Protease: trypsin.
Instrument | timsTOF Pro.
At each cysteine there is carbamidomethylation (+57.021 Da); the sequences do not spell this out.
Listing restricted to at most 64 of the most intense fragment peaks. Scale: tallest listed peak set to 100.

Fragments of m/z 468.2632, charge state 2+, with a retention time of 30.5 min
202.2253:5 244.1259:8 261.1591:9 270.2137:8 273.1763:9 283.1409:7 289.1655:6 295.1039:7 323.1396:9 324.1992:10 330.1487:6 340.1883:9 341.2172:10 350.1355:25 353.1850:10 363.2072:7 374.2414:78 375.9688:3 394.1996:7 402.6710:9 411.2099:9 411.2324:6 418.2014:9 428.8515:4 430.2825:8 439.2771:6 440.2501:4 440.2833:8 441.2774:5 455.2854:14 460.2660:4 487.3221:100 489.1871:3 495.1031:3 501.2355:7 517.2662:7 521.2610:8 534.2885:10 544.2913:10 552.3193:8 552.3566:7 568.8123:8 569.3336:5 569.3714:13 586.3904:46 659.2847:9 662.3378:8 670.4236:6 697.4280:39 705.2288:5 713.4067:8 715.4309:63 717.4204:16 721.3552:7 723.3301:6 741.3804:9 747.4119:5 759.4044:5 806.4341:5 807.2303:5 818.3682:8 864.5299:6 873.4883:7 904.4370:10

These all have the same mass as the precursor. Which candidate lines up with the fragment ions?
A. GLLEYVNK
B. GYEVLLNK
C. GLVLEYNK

B.

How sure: very strong
What each peak is: y2-17 244.1259, y2 261.1591, int. LLN 341.2172, b3 350.1355, y3 374.2414, int. VLLN 440.2833, int. EVLL 455.2854, y4 487.3221, y5-17 569.3714, y5 586.3904, y6-18 697.4280, y6 715.4309